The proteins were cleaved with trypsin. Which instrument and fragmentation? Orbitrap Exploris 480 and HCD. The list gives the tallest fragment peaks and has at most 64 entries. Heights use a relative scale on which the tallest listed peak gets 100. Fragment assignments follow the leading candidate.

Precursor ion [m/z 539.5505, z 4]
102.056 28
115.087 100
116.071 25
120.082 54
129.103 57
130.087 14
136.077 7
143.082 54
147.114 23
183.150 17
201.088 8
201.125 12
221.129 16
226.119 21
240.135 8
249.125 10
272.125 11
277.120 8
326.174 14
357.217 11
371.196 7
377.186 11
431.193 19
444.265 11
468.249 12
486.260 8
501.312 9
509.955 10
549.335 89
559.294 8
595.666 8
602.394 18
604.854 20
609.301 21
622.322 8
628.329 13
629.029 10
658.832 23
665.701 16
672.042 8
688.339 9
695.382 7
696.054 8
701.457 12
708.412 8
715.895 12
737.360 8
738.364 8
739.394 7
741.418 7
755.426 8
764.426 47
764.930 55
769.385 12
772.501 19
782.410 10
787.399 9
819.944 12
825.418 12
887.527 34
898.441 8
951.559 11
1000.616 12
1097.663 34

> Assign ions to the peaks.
{"a2": 115.09, "y10++": 549.34, "y1-H2O": 129.10, "y14++ M+1": 764.93, "F immonium": 120.08, "b2": 143.08, "y14++": 764.43, "y8": 887.53, "y10": 1097.66, "E immonium": 102.06, "y1": 147.11, "y11-H2O++": 604.85, "y7": 772.50, "internal-EPGF": 431.19, "y5": 602.39, "internal-PLD": 326.17, "y1-NH3": 130.09, "b6": 628.33, "y15-H2O++": 819.94, "y9": 1000.62, "y13++": 715.90, "y6": 701.46, "internal-EVK": 357.22, "b3": 272.13, "y8++": 444.27, "b8": 782.41, "internal-FE-CO": 249.13, "y14+++": 509.96, "y14-H2O++": 755.43, "internal-EVKE": 486.26, "internal-AE": 201.09, "internal-FE": 277.12, "y16+++": 595.67, "y19+++": 695.38, "b4": 371.20}

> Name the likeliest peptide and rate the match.
1. AAEVKEPGFEPLDAVKDVIK - 0.99

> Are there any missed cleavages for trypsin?
2, namely after K5 and K16.

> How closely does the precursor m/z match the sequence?
The computed m/z is 539.5466; the error is therefore +7.3 ppm.

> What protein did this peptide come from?
Periplasmic chaperone PpiD (C3Y92_03140, A0A4P6HMG5, Solidesulfovibrio carbinolicus), residues 474 to 493.

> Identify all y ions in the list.
y1, y5, y6, y7, y8, y9, y10, y13, y14, y16 and y19.